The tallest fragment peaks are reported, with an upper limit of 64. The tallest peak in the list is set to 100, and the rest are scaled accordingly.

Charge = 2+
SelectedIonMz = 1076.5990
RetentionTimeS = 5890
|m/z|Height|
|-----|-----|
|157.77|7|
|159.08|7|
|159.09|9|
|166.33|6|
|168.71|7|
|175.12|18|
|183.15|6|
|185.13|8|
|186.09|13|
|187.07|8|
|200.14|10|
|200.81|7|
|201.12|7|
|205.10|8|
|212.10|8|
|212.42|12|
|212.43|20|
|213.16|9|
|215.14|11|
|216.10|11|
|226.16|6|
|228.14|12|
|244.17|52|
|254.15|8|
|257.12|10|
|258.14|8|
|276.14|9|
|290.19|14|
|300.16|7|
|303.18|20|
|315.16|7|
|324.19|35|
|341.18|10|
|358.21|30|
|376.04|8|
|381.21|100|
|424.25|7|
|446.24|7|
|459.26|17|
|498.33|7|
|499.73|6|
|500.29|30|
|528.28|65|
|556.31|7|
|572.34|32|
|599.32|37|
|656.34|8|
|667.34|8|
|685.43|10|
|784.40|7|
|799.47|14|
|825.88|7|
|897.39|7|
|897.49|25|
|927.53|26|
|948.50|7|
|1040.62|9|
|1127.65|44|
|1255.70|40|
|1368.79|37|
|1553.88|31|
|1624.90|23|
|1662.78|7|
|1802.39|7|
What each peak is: 244.17 = y2+, 358.21 = y3+, 459.26 = y4+, 572.34 = y5+, 685.43 = y6+, 799.47 = y7+, 927.53 = y8+, 1040.62 = y9+, 1127.65 = y10+, 1255.70 = y11+, 1368.79 = y12+, 1553.88 = y14+, 1624.90 = y15+, 324.19 = b3+, 381.21 = b4+, 528.28 = b5+, 599.32 = b6+, 656.34 = b7+, 784.40 = b8+, 897.49 = b9+, 226.16 = y2-H2O+, 341.18 = y3-NH3+, 500.29 = a5+, 186.09 = GQ internal, 200.14 = NI-CO internal, 201.12 = SL internal, 205.10 = GF internal, 212.10 = NP internal, 213.16 = VI internal, 215.14 = LT internal, 216.10 = QS internal, 228.14 = NI internal, 257.12 = AGQ internal, 276.14 = GFA internal
Top hit: [-17.0265]-QVIGFAGQLQSLQNILTNPK [99%]
PTMs: cyclisation to pyroglutamate on the N-terminus
Mass error: +6.8 ppm
Bonds covered: 16 of 19
Observed mass: 2151.183 Da
Residues the ladder does not order: Q1-I3, P19-K20

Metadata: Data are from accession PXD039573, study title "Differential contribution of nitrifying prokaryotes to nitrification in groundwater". Experimental condition: material: groundwater filter biomass (0.2 µm); setting: karstic carbonate rock aquifer groundwater; extract: phenol-chloroform protein extract, in-gel tryptic digest. Proteins were digested with trypsin. The fragmentation method was HCD, and the measurements were made on Q Exactive HF.